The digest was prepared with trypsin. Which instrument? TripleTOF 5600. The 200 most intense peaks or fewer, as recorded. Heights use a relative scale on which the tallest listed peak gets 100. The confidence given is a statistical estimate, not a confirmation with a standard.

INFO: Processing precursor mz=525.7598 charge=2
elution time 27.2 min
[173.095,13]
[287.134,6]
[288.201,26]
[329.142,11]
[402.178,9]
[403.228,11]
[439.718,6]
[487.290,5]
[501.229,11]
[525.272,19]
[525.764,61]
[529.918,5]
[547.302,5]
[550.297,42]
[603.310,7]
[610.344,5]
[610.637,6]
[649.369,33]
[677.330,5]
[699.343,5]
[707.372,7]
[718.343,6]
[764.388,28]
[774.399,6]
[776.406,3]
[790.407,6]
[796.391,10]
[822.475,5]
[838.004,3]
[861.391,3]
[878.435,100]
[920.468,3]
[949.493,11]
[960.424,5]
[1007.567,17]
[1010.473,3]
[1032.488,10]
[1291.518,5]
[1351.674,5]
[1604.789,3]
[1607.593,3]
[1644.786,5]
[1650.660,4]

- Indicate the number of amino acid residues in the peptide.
  It contains 9 residues.

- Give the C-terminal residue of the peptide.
  R (arginine).

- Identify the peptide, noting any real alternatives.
  TANDVFDIR
Estimated confidence: 99%
Alternative assignments: none found

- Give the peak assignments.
  173.10: b(2)+, 287.13: b(3)+, 288.20: y(2)+, 329.14: int NDV, 403.23: y(3)+, 439.72: y(7)++, 501.23: b(5)+, 525.76: prec++, 550.30: y(4)+, 649.37: y(5)+, 764.39: y(6)+, 861.39: y(7)-NH3+, 878.44: y(7)+, 949.49: y(8)+

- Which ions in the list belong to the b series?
  b2, b3 and b5.